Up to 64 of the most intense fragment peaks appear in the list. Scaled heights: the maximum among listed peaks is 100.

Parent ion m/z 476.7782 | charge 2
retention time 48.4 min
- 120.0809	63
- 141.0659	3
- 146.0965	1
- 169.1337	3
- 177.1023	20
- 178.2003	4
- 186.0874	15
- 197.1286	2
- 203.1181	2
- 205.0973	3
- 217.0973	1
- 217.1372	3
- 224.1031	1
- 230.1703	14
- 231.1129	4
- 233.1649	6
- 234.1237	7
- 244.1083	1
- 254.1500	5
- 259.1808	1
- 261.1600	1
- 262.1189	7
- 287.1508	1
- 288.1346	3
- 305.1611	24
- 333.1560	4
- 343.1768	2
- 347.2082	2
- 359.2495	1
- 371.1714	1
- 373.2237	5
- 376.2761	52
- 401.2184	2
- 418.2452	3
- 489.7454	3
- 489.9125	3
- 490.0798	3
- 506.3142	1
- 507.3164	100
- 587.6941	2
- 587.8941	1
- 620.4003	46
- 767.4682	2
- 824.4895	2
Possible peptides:
1. AGGFLMK(+229.16), probability 0.98
Modified residues: a TMT 6/10/11-plex tag on K7
Elemental formula: C41[13C]4H74N9[15N]O10S
Precursor error: +0.4 ppm
Explained intensity: 83%
Cleavages seen: 5 of 6
Source protein: Phosphoglycerate kinase 1 (Pgk1, P09411)
Protein's organism: Mus musculus
Observed mass: 951.542 Da
Order not shown by the fragments: A1-G2
Peaks accounted for: 120.08 (imm. F), 177.10 (internal GF-CO), 186.09 (b3), 205.10 (internal GF), 230.17 (tag ion), 233.16 (internal FL-CO), 261.16 (internal FL), 262.12 (internal GGF), 305.16 (a4), 333.16 (b4), 359.25 (y1-NH3), 376.28 (y1), 507.32 (y2), 620.40 (y3), 767.47 (y4), 824.49 (y5)

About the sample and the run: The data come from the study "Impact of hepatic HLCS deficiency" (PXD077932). The origin of the sample is Mus musculus. The sample: run type: fraction series; material: liver; genotype: Hlcs floxed; time: 24 h fasted; tmt mix: eGFP-injected control and iCre-injected Hlcs liver knockout; fraction: 4. The proteins had been digested by trypsin. Precursors were fragmented using HCD; instrument: Orbitrap Fusion Lumos.